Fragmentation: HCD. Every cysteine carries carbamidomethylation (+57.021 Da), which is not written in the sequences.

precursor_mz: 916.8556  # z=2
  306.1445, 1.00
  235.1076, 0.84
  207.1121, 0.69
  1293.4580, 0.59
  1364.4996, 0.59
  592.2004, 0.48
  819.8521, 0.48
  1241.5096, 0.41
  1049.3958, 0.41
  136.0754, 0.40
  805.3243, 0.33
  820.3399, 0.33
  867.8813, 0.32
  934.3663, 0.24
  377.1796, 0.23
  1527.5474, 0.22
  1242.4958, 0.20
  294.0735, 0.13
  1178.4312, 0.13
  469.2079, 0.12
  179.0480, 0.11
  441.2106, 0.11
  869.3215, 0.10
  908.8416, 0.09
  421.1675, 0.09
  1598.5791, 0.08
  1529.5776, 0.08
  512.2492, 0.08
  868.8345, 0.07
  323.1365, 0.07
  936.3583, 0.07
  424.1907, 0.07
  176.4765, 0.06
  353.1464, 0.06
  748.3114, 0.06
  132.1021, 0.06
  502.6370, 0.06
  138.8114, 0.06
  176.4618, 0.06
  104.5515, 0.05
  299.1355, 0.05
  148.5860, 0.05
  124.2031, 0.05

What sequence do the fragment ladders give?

At charge 2+, a precursor m/z of 916.8556 gives a neutral mass of 1831.697 Da.

Reading from the C-terminal end, the y series starts at water plus a proton (19.018):
y1 179.0480: +160.0302 = C(+57.02)
y2 294.0735: +115.0255 = D
y? 592.2004: +298.1269 = a gap, left open
y? 748.3114: +156.1110 = R
y? 805.3243: +57.0129 = G
y? 934.3663: +129.0420 = E
y? 1049.3958: +115.0295 = D
y? 1178.4312: +129.0354 = E
y? 1293.4580: +115.0268 = D
y? 1364.4996: +71.0416 = A
y? 1527.5474: +163.0478 = Y
y? 1598.5791: +71.0317 = A
From the end of the y ladder to the whole peptide (MH+): 234.12 = possibly H + P

The b series goes from the N-terminus, and its starting value is a proton (1.007):
b2 235.1076: +234.1003 = possibly A + Y, or F + S, or H + P
b3 306.1445: +71.0369 = A
b4 469.2079: +163.0634 = Y
b? 1241.5096: +772.3017 = a gap, left open

Sequence with mass gaps: [234.1003]AYADEDEGR[298.1269]DC.

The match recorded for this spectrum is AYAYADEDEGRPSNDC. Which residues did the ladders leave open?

234.1003 = AY (calculated 234.100)
298.1269 = PSN (calculated 298.128)
The peptide's calculated mass is 1831.696 Da.

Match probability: 99%
Peak identities: 136.0754: Y immonium | 179.0480: y1 | 207.1121: a2 | 235.1076: b2 | 294.0735: y2 | 299.1355: internal PSN | 306.1445: b3 | 421.1675: internal AYAD | 441.2106: a4 | 469.2079: b4 | 592.2004: y5 | 748.3114: y6 | 805.3243: y7 | 934.3663: y8 | 1049.3958: y9 | 1178.4312: y10 | 1241.5096: b11 | 1293.4580: y11 | 1364.4996: y12 | 1527.5474: y13 | 1598.5791: y14